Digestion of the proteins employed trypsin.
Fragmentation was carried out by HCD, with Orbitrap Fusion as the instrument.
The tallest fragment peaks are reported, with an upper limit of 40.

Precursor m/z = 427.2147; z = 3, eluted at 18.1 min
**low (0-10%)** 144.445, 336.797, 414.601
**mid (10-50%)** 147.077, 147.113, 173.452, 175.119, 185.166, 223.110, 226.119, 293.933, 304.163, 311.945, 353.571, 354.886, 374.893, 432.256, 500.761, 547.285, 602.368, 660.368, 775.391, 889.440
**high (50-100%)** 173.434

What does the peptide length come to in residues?
Peptide length = 10 residues.

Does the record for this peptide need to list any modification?
Modifications to report: none.

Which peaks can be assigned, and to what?
175.12 y1 | 304.16 y2 | 432.26 y3 | 547.29 y4 | 660.37 y5 | 775.39 y6 | 889.44 y7 | 500.76 y8-NH3++

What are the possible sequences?
FDKNDIDKER
Probability: 99%
Other candidates: none in contention